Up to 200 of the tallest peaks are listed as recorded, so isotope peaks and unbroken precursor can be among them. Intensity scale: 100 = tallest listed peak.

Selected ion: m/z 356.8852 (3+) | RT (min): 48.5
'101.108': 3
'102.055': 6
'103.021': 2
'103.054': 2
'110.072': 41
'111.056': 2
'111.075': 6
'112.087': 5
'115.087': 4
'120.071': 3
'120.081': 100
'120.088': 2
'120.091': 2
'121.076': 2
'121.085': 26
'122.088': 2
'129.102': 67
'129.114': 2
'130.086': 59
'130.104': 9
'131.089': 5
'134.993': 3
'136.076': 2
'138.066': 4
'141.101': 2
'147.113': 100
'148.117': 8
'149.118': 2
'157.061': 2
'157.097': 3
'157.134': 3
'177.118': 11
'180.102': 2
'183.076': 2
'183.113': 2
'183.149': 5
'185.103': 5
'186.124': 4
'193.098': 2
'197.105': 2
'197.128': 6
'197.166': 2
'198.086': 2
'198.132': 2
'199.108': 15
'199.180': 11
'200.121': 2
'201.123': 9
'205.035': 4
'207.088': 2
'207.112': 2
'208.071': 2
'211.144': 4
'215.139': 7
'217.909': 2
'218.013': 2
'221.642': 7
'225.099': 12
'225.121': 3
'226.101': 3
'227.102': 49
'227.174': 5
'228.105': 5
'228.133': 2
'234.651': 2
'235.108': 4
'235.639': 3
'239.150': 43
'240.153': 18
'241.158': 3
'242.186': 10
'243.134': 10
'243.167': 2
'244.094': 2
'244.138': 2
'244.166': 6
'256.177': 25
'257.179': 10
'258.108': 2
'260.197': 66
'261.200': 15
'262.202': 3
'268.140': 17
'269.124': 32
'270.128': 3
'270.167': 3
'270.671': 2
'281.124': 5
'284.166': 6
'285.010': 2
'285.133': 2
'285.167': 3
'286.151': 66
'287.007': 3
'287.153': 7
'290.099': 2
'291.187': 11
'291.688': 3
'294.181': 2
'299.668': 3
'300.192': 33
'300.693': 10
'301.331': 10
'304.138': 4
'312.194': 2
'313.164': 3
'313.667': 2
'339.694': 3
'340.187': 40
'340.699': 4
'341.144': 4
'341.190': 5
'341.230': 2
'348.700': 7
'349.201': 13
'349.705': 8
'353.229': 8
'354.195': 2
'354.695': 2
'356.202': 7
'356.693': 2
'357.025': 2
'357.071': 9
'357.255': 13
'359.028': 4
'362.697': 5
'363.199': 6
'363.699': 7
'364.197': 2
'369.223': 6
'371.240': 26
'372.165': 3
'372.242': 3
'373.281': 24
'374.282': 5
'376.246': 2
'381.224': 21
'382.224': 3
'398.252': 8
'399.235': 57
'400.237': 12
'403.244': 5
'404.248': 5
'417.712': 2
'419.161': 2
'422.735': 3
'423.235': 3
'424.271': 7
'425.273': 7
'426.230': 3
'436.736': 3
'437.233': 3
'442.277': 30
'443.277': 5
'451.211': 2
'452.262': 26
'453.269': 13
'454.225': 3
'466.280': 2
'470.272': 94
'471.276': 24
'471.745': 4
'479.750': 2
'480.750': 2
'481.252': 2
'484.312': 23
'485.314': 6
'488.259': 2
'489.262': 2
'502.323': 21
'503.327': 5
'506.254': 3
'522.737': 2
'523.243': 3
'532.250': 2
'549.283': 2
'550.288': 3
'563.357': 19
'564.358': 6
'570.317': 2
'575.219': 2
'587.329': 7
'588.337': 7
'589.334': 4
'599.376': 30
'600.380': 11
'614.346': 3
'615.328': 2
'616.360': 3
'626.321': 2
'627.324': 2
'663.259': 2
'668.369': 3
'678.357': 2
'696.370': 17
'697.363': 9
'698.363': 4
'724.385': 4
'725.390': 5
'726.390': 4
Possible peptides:
#1 ERIAPEILK: high
Modifications: none | Elemental formula: C48H85N13O14 | Mass error: -0.1 ppm | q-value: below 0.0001 | Precursor neutral mass: 1067.634 Da | Residues whose order the peaks leave open: E1-R2
Assignments:
* 101.108 = K immonium
* 102.055 = a1
* 112.087 = R-NH3 immonium
* 129.102 = y1-H2O
* 129.114 = R immonium
* 130.086 = y1-NH3
* 130.104 = y1-H2O iso1
* 131.089 = y1-NH3 iso1
* 147.113 = y1
* 148.117 = y1 iso1
* 149.118 = y1 iso2
* 199.108 = internal PE-CO
* 199.180 = internal IL-CO
* 200.121 = b3++
* 215.139 = internal EI-CO
* 225.121 = internal EI-H2O
* 227.102 = internal PE
* 227.174 = internal IL
* 228.105 = internal PE iso1
* 235.639 = b4++
* 242.186 = y2-H2O
* 243.134 = internal EI
* 244.138 = internal EI iso1
* 260.197 = y2
* 261.200 = y2 iso1
* 262.202 = y2 iso2
* 268.140 = b2-H2O
* 269.124 = b2-NH3
* 270.128 = b2-NH3 iso1
* 284.166 = b5++
* 286.151 = b2
* 287.153 = b2 iso1
* 291.187 = y5-H2O++
* 291.688 = y5-H2O++ iso1
* 300.192 = y5++
* 300.693 = y5++ iso1
* 340.187 = internal PEI
* 341.190 = internal PEI iso1
* 341.230 = internal RIA
* 371.240 = a3
* 372.242 = a3 iso1
* 373.281 = y3
* 374.282 = y3 iso1
* 381.224 = b3-H2O
* 382.224 = b3-H2O iso1
* 399.235 = b3
* 400.237 = b3 iso1
* 442.277 = a4
* 443.277 = a4 iso1
* 452.262 = b4-H2O
* 453.269 = internal PEIL
* 470.272 = b4
* 471.276 = b4 iso1
* 484.312 = y4-H2O
* 485.314 = y4-H2O iso1
* 502.323 = y4
* 503.327 = y4 iso1
* 599.376 = y5
* 600.380 = y5 iso1
* 668.369 = a6
* 678.357 = b6-H2O
* 696.370 = b6

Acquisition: Organism of origin: Mus musculus. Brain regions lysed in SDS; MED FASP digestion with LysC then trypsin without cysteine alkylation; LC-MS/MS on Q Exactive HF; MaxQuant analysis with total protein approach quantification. The proteins underwent trypsin digestion. Tandem mass spectra were obtained on Q Exactive HF by means of HCD fragmentation.